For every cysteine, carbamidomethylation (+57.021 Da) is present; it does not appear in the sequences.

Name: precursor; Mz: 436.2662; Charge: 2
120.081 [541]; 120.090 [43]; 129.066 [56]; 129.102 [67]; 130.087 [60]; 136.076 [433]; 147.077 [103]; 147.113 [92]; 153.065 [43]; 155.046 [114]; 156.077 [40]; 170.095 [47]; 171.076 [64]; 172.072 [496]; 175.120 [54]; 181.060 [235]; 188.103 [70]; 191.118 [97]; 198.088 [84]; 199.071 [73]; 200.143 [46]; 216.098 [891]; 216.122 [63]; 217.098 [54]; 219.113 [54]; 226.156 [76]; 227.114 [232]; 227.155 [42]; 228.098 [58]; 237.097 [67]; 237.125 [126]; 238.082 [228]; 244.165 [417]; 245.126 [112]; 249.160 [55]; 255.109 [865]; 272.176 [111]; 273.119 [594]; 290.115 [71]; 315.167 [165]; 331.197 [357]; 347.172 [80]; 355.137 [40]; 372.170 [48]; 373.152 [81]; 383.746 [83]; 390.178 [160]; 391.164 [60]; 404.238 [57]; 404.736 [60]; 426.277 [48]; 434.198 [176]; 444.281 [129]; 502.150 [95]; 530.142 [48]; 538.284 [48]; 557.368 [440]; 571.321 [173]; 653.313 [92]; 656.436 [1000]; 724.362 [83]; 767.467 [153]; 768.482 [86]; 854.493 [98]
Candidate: SQVLLSPK
Certainty: secure
Mods: none | Theoretical neutral mass: 870.5175 Da | Intensity explained: 39% | Cleavages seen: 6 of 7 | Measured neutral mass: 870.518 Da | Cleavage: one end was not made by the enzyme | Order not shown by the fragments: S1-Q2
Fragment matches:
120.081 [541] [unknown]; 120.090 [43] [unknown]; 129.066 [56] [unknown]; 129.102 [67] [y1-H2O]; 130.087 [60] [y1-NH3]; 136.076 [433] [unknown]; 147.077 [103] [unknown]; 147.113 [92] [y1]; 153.065 [43] [unknown]; 155.046 [114] [unknown]; 156.077 [40] [unknown]; 170.095 [47] [unknown]; 171.076 [64] [unknown]; 172.072 [496] [unknown]; 175.120 [54] [unknown]; 181.060 [235] [unknown]; 188.103 [70] [a2]; 191.118 [97] [unknown]; 198.088 [84] [b2-H2O]; 199.071 [73] [b2-NH3]; 200.143 [46] [unknown]; 216.098 [891] [b2]; 216.122 [63] [unknown]; 217.098 [54] [unknown]; 219.113 [54] [unknown]; 226.156 [76] [y2-H2O]; 227.114 [232] [unknown]; 227.155 [42] [unknown]; 228.098 [58] [unknown]; 237.097 [67] [unknown]; 237.125 [126] [unknown]; 238.082 [228] [unknown]; 244.165 [417] [y2]; 245.126 [112] [unknown]; 249.160 [55] [unknown]; 255.109 [865] [unknown]; 272.176 [111] [unknown]; 273.119 [594] [unknown]; 290.115 [71] [unknown]; 315.167 [165] [b3]; 331.197 [357] [y3]; 347.172 [80] [unknown]; 355.137 [40] [unknown]; 372.170 [48] [unknown]; 373.152 [81] [unknown]; 383.746 [83] [y7-H2O²⁺]; 390.178 [160] [unknown]; 391.164 [60] [unknown]; 404.238 [57] [unknown]; 404.736 [60] [unknown]; 426.277 [48] [y4-H2O]; 434.198 [176] [unknown]; 444.281 [129] [y4]; 502.150 [95] [unknown]; 530.142 [48] [unknown]; 538.284 [48] [unknown]; 557.368 [440] [y5]; 571.321 [173] [unknown]; 653.313 [92] [unknown]; 656.436 [1000] [y6]; 724.362 [83] [unknown]; 767.467 [153] [y7-NH3]; 768.482 [86] [unknown]; 854.493 [98] [unknown]

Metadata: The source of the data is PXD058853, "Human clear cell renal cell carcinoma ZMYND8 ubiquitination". organism=Homo sapiens. Sample details: strain: HEK293T; material: cell lysate immunoprecipitate; genotype: overexpression of tagged ZMYND8, ubiquitin and SPOP. The proteins underwent trypsin digestion. Spectra from LTQ Orbitrap Elite. These are deconvoluted peaks, so an ion of higher charge, the precursor included, can appear at its 1+ m/z.